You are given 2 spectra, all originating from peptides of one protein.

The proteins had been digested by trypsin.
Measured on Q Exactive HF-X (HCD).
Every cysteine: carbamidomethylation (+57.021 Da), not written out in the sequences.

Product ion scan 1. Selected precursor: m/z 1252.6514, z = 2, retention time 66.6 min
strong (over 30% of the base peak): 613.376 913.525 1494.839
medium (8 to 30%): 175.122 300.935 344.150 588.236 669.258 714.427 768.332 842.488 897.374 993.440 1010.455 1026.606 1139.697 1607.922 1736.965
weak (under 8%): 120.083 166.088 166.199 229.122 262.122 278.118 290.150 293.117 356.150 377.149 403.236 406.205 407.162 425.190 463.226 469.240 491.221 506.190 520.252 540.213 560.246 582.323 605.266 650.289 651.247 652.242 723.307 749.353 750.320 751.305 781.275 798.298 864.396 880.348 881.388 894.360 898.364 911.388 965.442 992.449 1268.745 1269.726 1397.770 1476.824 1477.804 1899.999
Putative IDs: {"VEDFNYELPEELIAQTPLLDR": "99%"}
Fragment assignments: 120.08 [immonium F], 175.12 [y1], 229.12 [b2], 262.12 [internal-FN], 278.12 [internal-NY], 290.15 [y2], 293.12 [internal-YE], 344.15 [b3], 356.15 [internal-PEE], 377.15 [internal-DFN], 403.24 [y3], 406.21 [internal-YEL], 407.16 [internal-NYE], 425.19 [internal-FNY], 463.23 [a4], 491.22 [b4], 520.25 [internal-NYEL], 582.32 [internal-PEELI], 588.24 [b5-NH3], 605.27 [b5], 613.38 [y5], 714.43 [y6], 750.32 [b6-H2O], 751.31 [b6-NH3], 768.33 [b6], 842.49 [y7], 880.35 [b7-NH3], 897.37 [b7], 913.53 [y8], 992.45 [b8-H2O], 993.44 [b8-NH3], 1010.46 [b8], 1026.61 [y9], 1139.70 [y10], 1268.75 [y11], 1397.77 [y12], 1476.82 [y13-H2O], 1477.80 [y13-NH3], 1494.84 [y13], 1607.92 [y14], 1736.97 [y15]

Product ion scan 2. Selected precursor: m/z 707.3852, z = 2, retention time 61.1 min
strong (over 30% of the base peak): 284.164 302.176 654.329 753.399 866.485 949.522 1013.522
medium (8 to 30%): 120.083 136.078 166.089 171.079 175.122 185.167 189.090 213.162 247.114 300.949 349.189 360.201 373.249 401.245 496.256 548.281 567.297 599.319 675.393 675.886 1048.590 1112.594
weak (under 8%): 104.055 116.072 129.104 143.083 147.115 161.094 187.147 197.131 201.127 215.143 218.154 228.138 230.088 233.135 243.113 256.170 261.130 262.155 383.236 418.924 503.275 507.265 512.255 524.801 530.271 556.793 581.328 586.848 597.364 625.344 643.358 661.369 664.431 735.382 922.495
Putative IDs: {"STLVM(+15.99)LVSAFSSR": "99%"}
Fragment assignments: 104.06 [immonium M], 120.08 [immonium F], 161.09 [a2], 171.08 [b2-H2O], 175.12 [y1], 185.17 [internal-LV-CO], 187.15 [internal-TL-CO], 189.09 [b2], 197.13 [internal-TL-H2O], 213.16 [internal-LV], 215.14 [internal-TL], 233.14 [internal-M(+15.99)L-CO], 247.11 [internal-VM(+15.99)], 261.13 [internal-M(+15.99)L], 262.16 [y2], 284.16 [b3-H2O], 302.18 [b3], 349.19 [y3], 360.20 [internal-LVM(+15.99)], 373.25 [a4], 383.24 [b4-H2O], 401.25 [b4], 496.26 [y4], 507.27 [y9++], 530.27 [b5-H2O], 548.28 [b5], 567.30 [y5], 643.36 [b6-H2O], 654.33 [y6], 661.37 [b6], 735.38 [y7-H2O], 753.40 [y7], 866.49 [y8], 949.52 [y9-CH4SO], 1013.52 [y9], 1048.59 [y10-CH4SO], 1112.59 [y10]

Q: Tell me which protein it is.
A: S-adenosylmethionine:tRNA ribosyltransferase-isomerase (queA, A0A1D2KIQ1, Brochothrix thermosphacta).

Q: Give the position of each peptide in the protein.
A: VEDFNYELPEELIAQTPLLDR (3-23), STLVMLVSAFSSR (303-315).

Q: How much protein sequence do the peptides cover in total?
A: 34 of the 343 residues, or 10%.